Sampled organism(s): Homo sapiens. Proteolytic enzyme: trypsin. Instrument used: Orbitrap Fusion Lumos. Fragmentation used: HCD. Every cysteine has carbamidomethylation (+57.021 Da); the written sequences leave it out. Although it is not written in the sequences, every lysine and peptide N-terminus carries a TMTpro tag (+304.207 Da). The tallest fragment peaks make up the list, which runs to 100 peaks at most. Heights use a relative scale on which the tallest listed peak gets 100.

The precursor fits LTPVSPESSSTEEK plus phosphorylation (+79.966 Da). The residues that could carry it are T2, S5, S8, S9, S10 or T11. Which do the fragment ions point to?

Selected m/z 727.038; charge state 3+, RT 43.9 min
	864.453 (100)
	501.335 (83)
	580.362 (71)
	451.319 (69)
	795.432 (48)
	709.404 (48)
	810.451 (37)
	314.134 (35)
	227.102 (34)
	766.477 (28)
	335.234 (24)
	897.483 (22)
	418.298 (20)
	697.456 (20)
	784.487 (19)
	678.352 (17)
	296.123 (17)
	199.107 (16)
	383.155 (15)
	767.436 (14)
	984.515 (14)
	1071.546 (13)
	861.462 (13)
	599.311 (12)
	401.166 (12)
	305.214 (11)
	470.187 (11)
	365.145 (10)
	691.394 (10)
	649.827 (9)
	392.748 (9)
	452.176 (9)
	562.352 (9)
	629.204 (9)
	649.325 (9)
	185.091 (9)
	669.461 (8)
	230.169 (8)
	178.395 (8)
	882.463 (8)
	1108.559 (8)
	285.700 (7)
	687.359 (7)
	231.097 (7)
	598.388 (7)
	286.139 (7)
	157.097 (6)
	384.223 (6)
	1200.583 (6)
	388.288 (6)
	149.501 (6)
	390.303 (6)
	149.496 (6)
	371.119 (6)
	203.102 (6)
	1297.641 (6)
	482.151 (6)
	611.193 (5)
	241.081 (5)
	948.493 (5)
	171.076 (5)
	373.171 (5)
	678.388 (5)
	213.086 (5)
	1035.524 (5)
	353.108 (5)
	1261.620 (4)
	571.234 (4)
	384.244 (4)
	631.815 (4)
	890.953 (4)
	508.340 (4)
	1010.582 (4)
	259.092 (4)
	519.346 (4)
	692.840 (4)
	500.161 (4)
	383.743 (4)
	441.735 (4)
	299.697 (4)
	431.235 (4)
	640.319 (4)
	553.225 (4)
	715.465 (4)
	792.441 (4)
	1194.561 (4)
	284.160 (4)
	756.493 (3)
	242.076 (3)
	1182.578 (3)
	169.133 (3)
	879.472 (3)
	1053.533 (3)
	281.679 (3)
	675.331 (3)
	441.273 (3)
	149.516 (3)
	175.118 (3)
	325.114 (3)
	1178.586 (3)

T2 accounts for b(2) at 599.311, y(10)^2+ at 692.840 and b(4) at 795.432, which S5 cannot do. The observation of b(2) at 599.311, b(4) at 795.432 and y(7) at 1071.546 is consistent with T2 and inconsistent with S8. ion(s): b(4) at 795.432, y(6) at 984.515 and y(7) at 1071.546 | fits: T2 | does not fit: S9. The modified residue is T2: LT(+79.97)PVSPESSSTEEK.

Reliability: 99%
Labelled peaks: {"y(1)": 451.319, "y(2)": 580.362, "y(3)": 709.404, "y(4)": 810.451, "y(5)": 897.483, "y(6)": 984.515, "y(7)": 1071.546, "y(8)": 1200.583, "y(9)": 1297.641, "y(9)^2+": 649.325, "y(10)^2+": 692.840, "b(1)": 418.298, "b(2)": 599.311, "b(4)": 795.432, "b(5)": 882.463, "b(7)": 1108.559, "y(2)-H2O": 562.352, "y(2)-H2O^2+": 281.679, "y(3)-H2O": 691.394, "y(4)-H2O": 792.441, "y(5)-H2O": 879.472, "y(7)-H2O": 1053.533, "y(8)-H2O": 1182.578, "y(9)-H2O^2+": 640.319, "b(2)-H3PO4": 501.335, "b(3)-H3PO4": 598.388, "b(3)-H2O": 678.352, "b(4)-H3PO4": 697.456, "b(5)-H3PO4": 784.487, "b(5)-H2O": 864.453, "b(7)-H3PO4": 1010.582, "a(1)": 390.303, "a(4)": 767.436, "internal SP-CO": 157.097, "internal SP": 185.091, "internal PE-CO": 199.107, "internal TE-CO": 203.102, "internal TE-H2O": 213.086, "internal PE": 227.102, "internal TE": 231.097, "internal EE-H2O": 241.081, "internal EE": 259.092, "internal PVS": 284.160, "internal SPE-H2O": 296.123, "internal SPE": 314.134, "internal SPES": 401.166, "tag ion": 305.214, "y(9)^2+ M+1": 649.827}